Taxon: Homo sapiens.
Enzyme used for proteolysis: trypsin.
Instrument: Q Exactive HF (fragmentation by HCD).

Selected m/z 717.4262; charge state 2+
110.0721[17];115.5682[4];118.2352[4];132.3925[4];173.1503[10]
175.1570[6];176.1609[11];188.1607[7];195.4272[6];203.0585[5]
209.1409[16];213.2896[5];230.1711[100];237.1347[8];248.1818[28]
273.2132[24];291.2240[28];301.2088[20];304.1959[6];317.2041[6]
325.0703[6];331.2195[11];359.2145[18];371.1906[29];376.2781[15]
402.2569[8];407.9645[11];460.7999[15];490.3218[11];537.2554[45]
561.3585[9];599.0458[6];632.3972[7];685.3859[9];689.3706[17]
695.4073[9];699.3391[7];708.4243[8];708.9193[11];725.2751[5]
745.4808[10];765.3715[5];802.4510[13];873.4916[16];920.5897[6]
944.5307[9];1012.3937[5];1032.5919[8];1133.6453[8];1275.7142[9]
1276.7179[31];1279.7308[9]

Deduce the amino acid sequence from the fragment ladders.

Precursor (2+) at m/z 717.4262: neutral mass 1432.838 Da.

Starting from water plus a proton (19.018), the y series reads from the C-terminus:
y1 376.2781: +357.2603 = K(+229.16)
y2 490.3218: +114.0437 = N
y3 561.3585: +71.0367 = A
y4 632.3972: +71.0387 = A
y5 745.4808: +113.0836 = L/I
y(n) 1032.5919: +287.1111 = a gap that could be T + W
y(n) 1133.6453: +101.0534 = T
Beyond the last y ion, up to the whole peptide (MH+): 300.20 = A with the terminal +229.16

b series | from N-terminus | start H+ (1.007):
b1 301.2088: +300.2015 = A with the terminal +229.16
b2 402.2569: +101.0481 = T
b(n) 689.3706: +287.1137 = a gap that could be T + W
b(n) 802.4510: +113.0804 = L/I
b(n) 873.4916: +71.0406 = A
b(n) 944.5307: +71.0391 = A
Gap between the last b ion and the whole peptide (MH+, less water): 471.30 = a gap that could be K(+229.16) + N

Together the steps give [+229.1629]-AT(287.1137 Da)LAANK[+229.1629], with each open stretch written as its mass. Any L could be I.

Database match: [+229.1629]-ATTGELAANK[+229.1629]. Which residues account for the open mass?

287.1137 = TGE (calculated 287.112)
Peptide mass: 1432.829 Da (calculated).

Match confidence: near certain
Peak annotations:
  230.1711 tag ion
  273.2132 a1
  301.2088 b1
  376.2781 y1
  402.2569 b2
  490.3218 y2
  561.3585 y3
  632.3972 y4
  689.3706 b5
  708.4243 p-H2O++
  708.9193 p-NH3++
  745.4808 y5
  802.4510 b6
  873.4916 b7
  944.5307 b8
  1032.5919 y8
  1133.6453 y9